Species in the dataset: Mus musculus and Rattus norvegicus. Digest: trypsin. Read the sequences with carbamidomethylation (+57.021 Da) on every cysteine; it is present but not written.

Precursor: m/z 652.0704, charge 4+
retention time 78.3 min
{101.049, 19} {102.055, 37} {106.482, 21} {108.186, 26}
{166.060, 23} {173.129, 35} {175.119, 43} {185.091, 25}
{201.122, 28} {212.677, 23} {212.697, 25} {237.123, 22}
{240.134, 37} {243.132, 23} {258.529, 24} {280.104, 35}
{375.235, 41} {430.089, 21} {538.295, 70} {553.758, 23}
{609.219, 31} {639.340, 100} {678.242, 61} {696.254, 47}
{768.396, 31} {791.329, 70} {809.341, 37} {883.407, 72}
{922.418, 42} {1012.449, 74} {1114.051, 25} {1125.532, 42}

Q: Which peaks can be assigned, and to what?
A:
y1+: 175.119
y3+: 375.235
y4+: 538.295
y5+: 639.340
y6+: 768.396
y7+: 883.407
y8+: 1012.449
y9+: 1125.532
y20++: 1114.051
b1+: 166.060
b2+: 280.104
b5+: 609.219
b6+: 696.254
b7+: 809.341
b8+: 922.418
b6-H2O+: 678.242
b7-H2O+: 791.329
b10-H2O++: 553.758
SL-CO internal: 173.129
SL internal: 201.122
LE internal: 243.132
imm. E: 102.055

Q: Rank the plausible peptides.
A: [Formyl]-HNVDDSLLTTVGSLLEDETYTVR
Estimated confidence: 0.85
Not ruled out: something unlisted [0.15]

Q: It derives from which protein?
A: Receptor-type tyrosine-protein phosphatase S (Ptprs, B0V2N1, Mus musculus), residues 465 to 487 (shared; other genes: 4).

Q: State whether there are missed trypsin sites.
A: None present.